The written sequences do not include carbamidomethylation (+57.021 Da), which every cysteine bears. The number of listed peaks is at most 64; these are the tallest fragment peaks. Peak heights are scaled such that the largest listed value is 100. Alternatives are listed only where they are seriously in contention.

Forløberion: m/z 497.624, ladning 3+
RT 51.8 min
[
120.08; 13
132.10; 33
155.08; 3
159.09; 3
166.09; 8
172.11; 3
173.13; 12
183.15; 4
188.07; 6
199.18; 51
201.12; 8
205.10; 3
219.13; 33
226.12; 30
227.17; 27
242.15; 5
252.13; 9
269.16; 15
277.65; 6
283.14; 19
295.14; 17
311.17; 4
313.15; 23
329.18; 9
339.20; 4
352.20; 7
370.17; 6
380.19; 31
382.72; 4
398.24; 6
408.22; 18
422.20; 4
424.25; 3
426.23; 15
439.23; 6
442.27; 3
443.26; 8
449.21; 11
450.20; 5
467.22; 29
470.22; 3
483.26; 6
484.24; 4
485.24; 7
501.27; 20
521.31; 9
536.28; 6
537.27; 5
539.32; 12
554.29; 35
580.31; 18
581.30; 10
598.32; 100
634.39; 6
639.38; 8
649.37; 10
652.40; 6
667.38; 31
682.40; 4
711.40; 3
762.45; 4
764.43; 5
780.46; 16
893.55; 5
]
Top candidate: ILPQSIQLPPGQSL, probability 99%
Mods: none
Molecular formula: C68H115N17O20
Monoisotopic mass: 1489.8504 Da
Source protein: Protein PRRC2B (PRRC2B, Q5JSZ5)
Position in protein: 2091-2104
Precursor neutral mass: 1489.850 Da
Fragment annotation: 132.10: y(1)+; 155.08: int. PG; 199.18: a(2)+; 201.12: y(2)-H2O+; 219.13: y(2)+; 226.12: int. PQ; 227.17: b(2)+; 242.15: int. IQ; 252.13: int. PPG; 283.14: int. PGQ; 295.14: int. PQS-H2O; 313.15: int. PQS; 329.18: y(3)-H2O+; 339.20: int. LPQ; 370.17: int. PGQS; 380.19: int. PPGQ; 426.23: int. LPQS; 442.27: int. SIQL; 467.22: int. PPGQS; 483.26: y(5)-H2O+; 484.24: y(5)-NH3+; 501.27: y(5)+; 521.31: b(5)-H2O+; 539.32: b(5)+; 554.29: int. PQSIQ; 580.31: y(6)-H2O+; 581.30: y(6)-NH3+; 598.32: y(6)+; 634.39: b(6)-H2O+; 652.40: b(6)+; 667.38: int. PQSIQL; 711.40: y(7)+; 762.45: b(7)-H2O+; 780.46: b(7)+; 893.55: b(8)+

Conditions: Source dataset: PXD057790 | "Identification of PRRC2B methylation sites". Sample from Homo sapiens. The sample: strain: HEK 293T; extract: chymotrypsin digest. The enzyme used for digestion was chymotrypsin. Spectra from Q Exactive, fragmentation method HCD.